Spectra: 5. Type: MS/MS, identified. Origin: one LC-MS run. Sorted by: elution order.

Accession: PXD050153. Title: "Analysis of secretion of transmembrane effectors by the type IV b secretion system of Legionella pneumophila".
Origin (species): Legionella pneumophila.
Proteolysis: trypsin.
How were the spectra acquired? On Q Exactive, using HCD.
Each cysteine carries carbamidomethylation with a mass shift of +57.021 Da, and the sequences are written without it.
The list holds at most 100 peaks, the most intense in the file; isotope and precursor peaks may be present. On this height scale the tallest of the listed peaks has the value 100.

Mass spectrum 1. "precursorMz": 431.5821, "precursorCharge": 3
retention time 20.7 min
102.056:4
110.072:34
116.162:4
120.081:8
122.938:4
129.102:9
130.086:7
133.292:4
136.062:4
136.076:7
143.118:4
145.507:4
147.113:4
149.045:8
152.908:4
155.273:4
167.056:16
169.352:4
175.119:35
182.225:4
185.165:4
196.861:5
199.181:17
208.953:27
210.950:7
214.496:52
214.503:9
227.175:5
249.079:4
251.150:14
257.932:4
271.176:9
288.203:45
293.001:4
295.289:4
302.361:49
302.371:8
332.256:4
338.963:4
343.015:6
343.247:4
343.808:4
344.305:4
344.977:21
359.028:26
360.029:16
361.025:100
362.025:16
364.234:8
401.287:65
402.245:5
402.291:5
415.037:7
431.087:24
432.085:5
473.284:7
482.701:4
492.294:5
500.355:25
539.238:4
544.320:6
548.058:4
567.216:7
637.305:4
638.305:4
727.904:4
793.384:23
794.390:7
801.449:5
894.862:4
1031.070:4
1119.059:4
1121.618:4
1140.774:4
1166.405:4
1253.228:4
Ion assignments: y1 at 175.119; y2 at 288.203; y3 at 401.287; y4 at 500.355; y7 at 801.449; b2 at 227.175; b3 at 364.234; b4 at 492.294; b7 at 793.384; y2-NH3 at 271.176; a2 at 199.181; imm E at 102.056; imm H at 110.072; y3 isotope at 402.291; b7 isotope at 794.390
Rank 1: LIHQEGDVIIR, 99%
Precursor mass error: -0.3 ppm; Precursor neutral mass: 1291.724 Da

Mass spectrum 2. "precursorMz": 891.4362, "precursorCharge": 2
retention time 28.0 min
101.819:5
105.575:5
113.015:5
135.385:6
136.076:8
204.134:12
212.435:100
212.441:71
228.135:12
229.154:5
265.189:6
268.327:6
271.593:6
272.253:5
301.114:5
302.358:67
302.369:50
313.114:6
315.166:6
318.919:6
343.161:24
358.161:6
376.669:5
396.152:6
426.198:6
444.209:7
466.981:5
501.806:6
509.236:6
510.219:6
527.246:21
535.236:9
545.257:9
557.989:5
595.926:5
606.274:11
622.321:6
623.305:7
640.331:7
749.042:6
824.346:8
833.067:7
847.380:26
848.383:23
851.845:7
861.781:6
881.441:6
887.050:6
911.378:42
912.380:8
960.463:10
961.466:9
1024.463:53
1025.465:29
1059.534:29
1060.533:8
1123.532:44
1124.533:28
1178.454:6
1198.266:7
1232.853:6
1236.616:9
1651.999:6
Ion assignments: y2 at 204.134; y5 at 535.236; y6 at 606.274; y8 at 824.346; y9 at 911.378; y10 at 1024.463; y11 at 1123.532; y12 at 1236.616; b2 at 228.135; b3 at 343.161; b4 at 444.209; b5 at 545.257; y9-CH4SO at 847.380; y10-CH4SO at 960.463; y11-CH4SO at 1059.534; b4-H2O at 426.198; b5-H2O at 527.246; b6-H2O at 640.331; a3 at 315.166; y9-CH4SO isotope at 848.383; y9 isotope at 912.380; y10-CH4SO isotope at 961.466; y10 isotope at 1025.465; y11-CH4SO isotope at 1060.533; y11 isotope at 1124.533
Rank 1: LNDTTIVISAM(ox)ASDEGK at M+1, 99%
From protein: Large ribosomal subunit protein bL9 (rplI, Q5ZV51); Precursor neutral mass: 1780.858 Da (M+1 peak)

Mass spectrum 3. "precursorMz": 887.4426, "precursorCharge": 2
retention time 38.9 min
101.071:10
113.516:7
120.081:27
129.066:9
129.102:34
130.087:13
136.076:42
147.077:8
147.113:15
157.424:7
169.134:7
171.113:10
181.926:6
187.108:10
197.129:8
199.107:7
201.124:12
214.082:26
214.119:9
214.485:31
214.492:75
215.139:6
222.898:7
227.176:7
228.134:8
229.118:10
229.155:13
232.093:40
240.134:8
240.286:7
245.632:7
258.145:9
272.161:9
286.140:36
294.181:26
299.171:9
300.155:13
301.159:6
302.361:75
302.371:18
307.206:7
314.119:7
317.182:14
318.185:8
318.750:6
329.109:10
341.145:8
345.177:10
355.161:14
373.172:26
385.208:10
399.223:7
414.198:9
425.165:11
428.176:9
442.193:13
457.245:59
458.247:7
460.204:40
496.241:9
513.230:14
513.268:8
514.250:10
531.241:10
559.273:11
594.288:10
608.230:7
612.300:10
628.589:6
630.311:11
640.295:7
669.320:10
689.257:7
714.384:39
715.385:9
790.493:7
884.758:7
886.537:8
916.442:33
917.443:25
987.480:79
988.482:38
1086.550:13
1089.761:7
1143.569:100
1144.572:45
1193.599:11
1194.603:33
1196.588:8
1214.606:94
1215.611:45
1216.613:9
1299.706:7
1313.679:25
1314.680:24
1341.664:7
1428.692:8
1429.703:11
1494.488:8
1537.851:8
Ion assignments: y1 at 147.113; y2 at 294.181; y3 at 457.245; y6 at 714.384; y8 at 916.442; y9 at 987.480; y10 at 1086.550; y11 at 1143.569; y12 at 1214.606; y13 at 1313.679; y14 at 1428.692; b3 at 232.093; b4 at 345.177; b5 at 460.204; b6 at 559.273; b7 at 630.311; y1-H2O at 129.102; y1-NH3 at 130.087; y12-H2O at 1196.588; b3-H2O at 214.082; b5-H2O at 442.193; b7-H2O at 612.300; b8-H2O at 669.320; a2 at 147.077; a4 at 317.182; internal-AG-CO at 101.071; internal-AG at 129.066; internal-GL at 171.113; internal-LD-CO at 201.124; internal-VAG at 228.134; internal-LD at 229.118; internal-SGL-H2O at 240.134; internal-SGL at 258.145; internal-GLD at 286.140; internal-AGVA at 299.171; internal-SGLD at 373.172; internal-GLDV at 385.208; internal-LDVA at 399.223; imm F at 120.081; imm Y at 136.076; y3 isotope at 458.247; y6 isotope at 715.385; y8 isotope at 917.443; y9 isotope at 988.482; y11 isotope at 1144.572; y12 isotope at 1215.611; y12 2nd isotope at 1216.613; y13 isotope at 1314.680; y14 isotope at 1429.703
Rank 1: SSGLDVAGVASDTGVYFK at M+1, 99%
Precursor neutral mass: 1772.871 Da (M+1 peak)

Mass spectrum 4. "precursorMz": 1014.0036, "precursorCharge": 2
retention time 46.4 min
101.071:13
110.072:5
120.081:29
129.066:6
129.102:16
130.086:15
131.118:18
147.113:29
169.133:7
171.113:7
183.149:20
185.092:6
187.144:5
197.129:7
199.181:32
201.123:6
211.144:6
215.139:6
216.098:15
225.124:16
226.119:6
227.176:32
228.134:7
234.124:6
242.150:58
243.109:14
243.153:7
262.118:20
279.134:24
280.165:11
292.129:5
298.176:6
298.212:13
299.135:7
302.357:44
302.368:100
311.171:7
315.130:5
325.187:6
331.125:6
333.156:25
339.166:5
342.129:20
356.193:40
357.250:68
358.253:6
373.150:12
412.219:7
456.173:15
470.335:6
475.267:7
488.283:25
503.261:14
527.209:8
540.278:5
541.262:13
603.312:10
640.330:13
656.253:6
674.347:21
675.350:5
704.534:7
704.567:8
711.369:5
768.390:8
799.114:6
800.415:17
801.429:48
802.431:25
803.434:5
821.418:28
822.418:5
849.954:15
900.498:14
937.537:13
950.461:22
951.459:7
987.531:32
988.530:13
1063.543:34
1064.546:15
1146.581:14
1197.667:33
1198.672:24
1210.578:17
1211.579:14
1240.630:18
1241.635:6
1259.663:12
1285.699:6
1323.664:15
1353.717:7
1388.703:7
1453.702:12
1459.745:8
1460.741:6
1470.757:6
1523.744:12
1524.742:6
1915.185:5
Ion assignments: y1 at 147.113; y4 at 488.283; y5 at 603.312; y6 at 674.347; y7 at 821.418; y8 at 950.461; y9 at 1063.543; y10 at 1210.578; y11 at 1323.664; y13 at 1523.744; b2 at 242.150; b3 at 356.193; b4 at 503.261; y1-H2O at 129.102; y1-NH3 at 130.086; y10-CH4SO at 1146.581; y11-CH4SO at 1259.663; y12-CH4SO at 1388.703; y13-CH4SO at 1459.745; b2-NH3 at 225.124; b3-NH3 at 339.166; a4 at 475.267; internal-NFA at 333.156; imm Q at 101.071; imm F at 120.081; b2 isotope at 243.153; y6 isotope at 675.350; y7 isotope at 822.418; y8 isotope at 951.459; y9 isotope at 1064.546; y10 isotope at 1211.579; y13-CH4SO isotope at 1460.741; y13 isotope at 1524.742
Rank 1: LQNFAELM(ox)LEFADNQVK at M+1, 99%
Precursor neutral mass: 2025.993 Da (M+1 peak)

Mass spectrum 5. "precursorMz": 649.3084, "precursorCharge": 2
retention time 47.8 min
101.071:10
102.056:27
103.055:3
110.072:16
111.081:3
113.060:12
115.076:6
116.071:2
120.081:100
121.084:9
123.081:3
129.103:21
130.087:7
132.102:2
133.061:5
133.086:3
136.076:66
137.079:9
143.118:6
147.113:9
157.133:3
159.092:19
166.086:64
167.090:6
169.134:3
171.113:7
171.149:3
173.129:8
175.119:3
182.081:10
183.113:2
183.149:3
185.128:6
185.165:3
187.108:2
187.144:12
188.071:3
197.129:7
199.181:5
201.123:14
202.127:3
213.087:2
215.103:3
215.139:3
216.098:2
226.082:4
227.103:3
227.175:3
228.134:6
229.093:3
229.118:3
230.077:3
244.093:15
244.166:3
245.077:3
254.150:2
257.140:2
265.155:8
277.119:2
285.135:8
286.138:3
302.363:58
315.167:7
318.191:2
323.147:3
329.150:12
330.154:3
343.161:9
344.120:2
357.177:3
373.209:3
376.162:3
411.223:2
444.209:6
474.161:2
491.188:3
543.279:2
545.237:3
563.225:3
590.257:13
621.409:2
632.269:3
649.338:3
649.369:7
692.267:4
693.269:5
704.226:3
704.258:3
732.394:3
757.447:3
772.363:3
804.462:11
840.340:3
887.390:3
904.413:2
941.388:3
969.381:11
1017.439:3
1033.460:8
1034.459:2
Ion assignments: y1 at 166.086; y2 at 265.155; b2 at 215.103; b3 at 329.150; b5 at 590.257; b8 at 904.413; b9 at 1033.460; b7-H2O at 772.363; b8-NH3 at 887.390; a2 at 187.108; internal-SLN at 315.167; internal-NEV at 343.161; internal-DNN at 344.120; internal-LNE at 357.177; internal-NNF at 376.162; internal-SLNE at 444.209; internal-DNNF at 491.188; imm E at 102.056; imm F at 120.081; imm F isotope at 121.084; y1 isotope at 167.090; b3 isotope at 330.154; b9 isotope at 1034.459
Rank 1: VDNNFSLNEVF, 99%
Precursor mass error: +2.8 ppm; Precursor neutral mass: 1296.602 Da